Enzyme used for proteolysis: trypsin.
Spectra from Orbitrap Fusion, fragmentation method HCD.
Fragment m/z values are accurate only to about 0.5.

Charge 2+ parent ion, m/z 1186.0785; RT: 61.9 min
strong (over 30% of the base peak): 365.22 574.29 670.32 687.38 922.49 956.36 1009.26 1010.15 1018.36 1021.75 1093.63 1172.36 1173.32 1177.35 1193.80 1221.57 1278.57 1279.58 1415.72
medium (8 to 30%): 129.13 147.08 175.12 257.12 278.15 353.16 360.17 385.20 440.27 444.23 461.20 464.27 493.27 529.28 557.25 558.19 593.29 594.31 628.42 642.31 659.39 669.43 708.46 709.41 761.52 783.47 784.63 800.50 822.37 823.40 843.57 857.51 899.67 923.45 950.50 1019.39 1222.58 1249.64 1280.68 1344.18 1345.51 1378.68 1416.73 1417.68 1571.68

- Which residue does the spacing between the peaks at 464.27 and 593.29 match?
  The interval measures 129.02 and matches glutamate (E), residue mass 129.04.

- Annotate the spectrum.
  147.08 y1
278.15 y2
365.22 y3
464.27 y4
593.29 y5
922.49 y8
1221.57 y11
1278.57 y12
1415.72 y13
708.46 y13++
1571.68 y15
899.67 y17++
1021.75 y19++
129.13 b2
461.20 b5
574.29 b6
687.38 b7
800.50 b8
857.51 b9
1093.63 b11
444.23 b5-NH3
557.25 b6-NH3
669.43 b7-H2O
670.32 b7-NH3
783.47 b8-NH3
659.39 a7
956.36 y18++ or b10
1177.35 prec-H2O++
923.45 y8 M+1
1222.58 y11 M+1
1279.58 y12 M+1
1416.73 y13 M+1

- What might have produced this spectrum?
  {"AGSNMLLIGVHGPTTPCEEVSMK": "99%"}

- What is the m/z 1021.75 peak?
  m/z 1021.75 is labelled y19++, which refers to the last 19 residues (MLLIGVHGPTTPCEEVSMK), charge 2+.

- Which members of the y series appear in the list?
  y1, y2, y3, y4, y5, y8, y11, y12, y13, y15, y17 and y19.